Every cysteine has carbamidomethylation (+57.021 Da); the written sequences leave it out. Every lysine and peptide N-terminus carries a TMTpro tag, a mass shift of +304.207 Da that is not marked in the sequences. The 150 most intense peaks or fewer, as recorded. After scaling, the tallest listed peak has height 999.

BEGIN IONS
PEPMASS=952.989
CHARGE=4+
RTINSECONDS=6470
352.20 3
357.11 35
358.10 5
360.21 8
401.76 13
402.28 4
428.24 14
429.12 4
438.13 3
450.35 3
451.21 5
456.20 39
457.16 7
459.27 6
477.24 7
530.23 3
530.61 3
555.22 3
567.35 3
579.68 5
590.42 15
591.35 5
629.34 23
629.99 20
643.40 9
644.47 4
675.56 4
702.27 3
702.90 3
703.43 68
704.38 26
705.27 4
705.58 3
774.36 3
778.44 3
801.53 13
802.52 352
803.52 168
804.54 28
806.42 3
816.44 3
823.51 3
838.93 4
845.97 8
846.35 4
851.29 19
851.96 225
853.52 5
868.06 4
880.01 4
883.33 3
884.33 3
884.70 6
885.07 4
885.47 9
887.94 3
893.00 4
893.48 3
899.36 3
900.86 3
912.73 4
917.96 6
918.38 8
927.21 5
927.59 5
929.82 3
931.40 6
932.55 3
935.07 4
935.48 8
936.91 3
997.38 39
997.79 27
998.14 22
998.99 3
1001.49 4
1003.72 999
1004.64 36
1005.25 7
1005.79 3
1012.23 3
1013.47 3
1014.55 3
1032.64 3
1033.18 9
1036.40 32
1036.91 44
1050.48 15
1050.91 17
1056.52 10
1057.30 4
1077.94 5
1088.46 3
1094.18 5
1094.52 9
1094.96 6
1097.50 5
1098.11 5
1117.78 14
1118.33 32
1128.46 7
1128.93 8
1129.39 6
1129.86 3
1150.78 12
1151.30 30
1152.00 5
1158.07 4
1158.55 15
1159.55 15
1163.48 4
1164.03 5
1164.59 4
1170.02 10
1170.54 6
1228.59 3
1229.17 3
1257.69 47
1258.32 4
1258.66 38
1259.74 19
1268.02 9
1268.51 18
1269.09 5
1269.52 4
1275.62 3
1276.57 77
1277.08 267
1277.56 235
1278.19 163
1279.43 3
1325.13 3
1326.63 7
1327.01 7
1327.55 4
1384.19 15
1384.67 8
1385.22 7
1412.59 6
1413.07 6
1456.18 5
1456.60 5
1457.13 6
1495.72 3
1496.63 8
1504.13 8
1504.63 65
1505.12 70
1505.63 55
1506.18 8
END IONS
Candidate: GDLIVPSGDVPEATQDIEATVCHVADTALAVGQR
Reliability: 60%
Competing matches: something unlisted 40%
Neutral mass: 3807.927 Da
Interpreted peaks:
  1277.08 y24++
  1504.63 y29++
  1036.40 y30+++
  703.43 b4
  802.52 b5
  1257.69 b10
  629.34 b10++
  1277.56 b22-H2O++
  704.38 b4 M+1
  803.52 b5 M+1

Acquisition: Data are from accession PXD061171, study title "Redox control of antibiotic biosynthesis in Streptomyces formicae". This sample is of Streptomyces formicae origin. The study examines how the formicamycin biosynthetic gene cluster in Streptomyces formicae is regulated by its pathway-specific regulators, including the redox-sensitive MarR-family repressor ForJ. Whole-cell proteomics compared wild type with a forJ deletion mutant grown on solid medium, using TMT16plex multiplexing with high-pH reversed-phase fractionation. Enzyme used for proteolysis: trypsin. Instrument and fragmentation method: Orbitrap Eclipse, CID. Low-resolution MS/MS; allow 0.5 m/z on fragment masses.